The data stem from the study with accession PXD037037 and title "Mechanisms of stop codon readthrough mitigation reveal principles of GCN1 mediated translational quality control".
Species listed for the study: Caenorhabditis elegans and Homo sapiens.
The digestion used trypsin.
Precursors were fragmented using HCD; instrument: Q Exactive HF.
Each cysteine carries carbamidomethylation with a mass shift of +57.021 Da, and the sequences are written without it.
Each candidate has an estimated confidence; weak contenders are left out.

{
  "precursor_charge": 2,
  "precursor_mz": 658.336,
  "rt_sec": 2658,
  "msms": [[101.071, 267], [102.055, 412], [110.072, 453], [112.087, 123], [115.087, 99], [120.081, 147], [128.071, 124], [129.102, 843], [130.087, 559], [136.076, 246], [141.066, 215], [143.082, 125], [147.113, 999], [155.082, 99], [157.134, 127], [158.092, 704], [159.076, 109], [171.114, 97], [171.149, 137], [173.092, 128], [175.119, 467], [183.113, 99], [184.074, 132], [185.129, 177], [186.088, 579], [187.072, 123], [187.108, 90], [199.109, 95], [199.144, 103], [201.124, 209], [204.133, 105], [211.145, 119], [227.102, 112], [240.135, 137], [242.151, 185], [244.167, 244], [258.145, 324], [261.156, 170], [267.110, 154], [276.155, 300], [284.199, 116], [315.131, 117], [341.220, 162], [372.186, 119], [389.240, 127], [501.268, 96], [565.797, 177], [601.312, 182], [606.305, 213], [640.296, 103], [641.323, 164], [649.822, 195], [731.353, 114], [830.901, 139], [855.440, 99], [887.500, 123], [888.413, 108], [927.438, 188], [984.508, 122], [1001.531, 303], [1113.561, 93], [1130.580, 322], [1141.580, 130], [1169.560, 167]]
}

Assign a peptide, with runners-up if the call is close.
NAENNLRDLEK (prob. 99%)

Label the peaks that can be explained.
102.055 → imm(E)
112.087 → imm(R-NH3)
129.102 → y1-H2O
130.087 → y1-NH3
147.113 → y1
158.092 → a2
186.088 → b2
258.145 → y2-H2O
276.155 → y2
315.131 → b3
389.240 → y3
501.268 → y8²⁺
565.797 → y9²⁺
601.312 → y10²⁺
649.822 → prec-NH3²⁺
887.500 → y7
927.438 → b8
984.508 → y8-NH3
1001.531 → y8
1113.561 → y9-NH3
1130.580 → y9
1169.560 → b10

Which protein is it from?
Spectrin beta chain (unc-70, E0AHA7, Caenorhabditis elegans), residues 741 to 751.